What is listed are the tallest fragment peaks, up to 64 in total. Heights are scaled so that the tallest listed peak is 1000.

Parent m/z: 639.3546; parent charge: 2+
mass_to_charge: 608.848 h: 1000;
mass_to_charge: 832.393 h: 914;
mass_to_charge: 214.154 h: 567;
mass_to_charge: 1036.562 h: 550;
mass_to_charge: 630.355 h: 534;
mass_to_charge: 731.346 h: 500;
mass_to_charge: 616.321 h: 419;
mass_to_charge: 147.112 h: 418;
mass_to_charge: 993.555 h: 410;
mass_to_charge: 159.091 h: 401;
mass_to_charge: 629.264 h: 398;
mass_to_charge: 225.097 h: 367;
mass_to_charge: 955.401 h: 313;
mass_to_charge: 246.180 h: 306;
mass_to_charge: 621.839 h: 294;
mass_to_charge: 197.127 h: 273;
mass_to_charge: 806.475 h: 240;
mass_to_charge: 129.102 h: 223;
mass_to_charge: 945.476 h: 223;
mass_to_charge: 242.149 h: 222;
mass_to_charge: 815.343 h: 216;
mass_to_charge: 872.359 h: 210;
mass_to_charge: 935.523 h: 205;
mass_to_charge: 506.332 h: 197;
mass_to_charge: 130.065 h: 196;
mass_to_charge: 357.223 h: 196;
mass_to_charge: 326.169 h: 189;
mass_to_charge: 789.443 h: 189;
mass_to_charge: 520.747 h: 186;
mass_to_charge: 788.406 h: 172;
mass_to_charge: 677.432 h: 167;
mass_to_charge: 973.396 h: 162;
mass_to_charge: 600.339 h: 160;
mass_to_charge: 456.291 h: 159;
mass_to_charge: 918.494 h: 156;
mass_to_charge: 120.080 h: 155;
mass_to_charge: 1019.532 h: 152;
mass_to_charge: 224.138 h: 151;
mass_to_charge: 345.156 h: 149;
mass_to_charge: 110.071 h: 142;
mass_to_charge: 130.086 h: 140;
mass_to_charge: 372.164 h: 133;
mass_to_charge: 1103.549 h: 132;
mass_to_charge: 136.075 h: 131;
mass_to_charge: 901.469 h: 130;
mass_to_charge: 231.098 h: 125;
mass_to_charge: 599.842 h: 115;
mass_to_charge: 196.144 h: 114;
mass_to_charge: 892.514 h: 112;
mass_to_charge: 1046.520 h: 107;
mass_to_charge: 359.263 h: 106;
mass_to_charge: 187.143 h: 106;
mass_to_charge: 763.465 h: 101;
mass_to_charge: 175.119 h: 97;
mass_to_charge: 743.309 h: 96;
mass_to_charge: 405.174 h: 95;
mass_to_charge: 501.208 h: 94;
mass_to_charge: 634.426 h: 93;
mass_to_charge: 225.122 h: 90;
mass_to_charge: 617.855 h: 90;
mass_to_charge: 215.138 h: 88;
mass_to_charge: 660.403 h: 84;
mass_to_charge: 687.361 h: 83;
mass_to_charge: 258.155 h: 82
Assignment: QLTEEK[Carbamyl]FIVK
Confidence in the match: strong
Error: -6.3 ppm | Explained intensity: 34% | Backbone bonds with an ion: 8 of 9 | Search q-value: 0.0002 | Source protein: 26S proteasome regulatory subunit 10B (PSMC6, P62333) | Position in protein: 63-72 | Species: Homo sapiens | Precursor neutral mass: 1276.695 Da
What each peak is: 147.11 y1, 246.18 y2, 359.26 y3, 506.33 y4, 677.43 y5, 806.48 y6, 935.52 y7, 1036.56 y8, 242.15 b2, 129.10 y1-H2O, 130.09 y1-NH3, 660.40 y5-NH3, 789.44 y6-NH3, 918.49 y7-NH3, 1019.53 y8-NH3, 224.14 b2-H2O, 225.12 b2-NH3, 326.17 b3-NH3, 214.15 a2, 630.36 precursor-H2O²⁺, 120.08 F immonium

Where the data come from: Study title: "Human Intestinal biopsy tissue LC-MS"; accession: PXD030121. Species of origin: Homo sapiens. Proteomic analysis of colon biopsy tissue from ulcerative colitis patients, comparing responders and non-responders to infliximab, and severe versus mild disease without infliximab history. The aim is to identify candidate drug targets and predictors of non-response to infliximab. Biopsy ground in liquid nitrogen, TCA/acetone precipitation, urea solubilisation, reduction/alkylation, trypsin digestion; EASY-nLC 1200 nanoflow LC, Orbitrap Exploris 480, label-free. Conditions of this sample: material: colon biopsy tissue; clinical group: severe ulcerative colitis; treatment: none (no infliximab history). The protease here was trypsin. MS/MS on Orbitrap Exploris 480, fragmentation by HCD.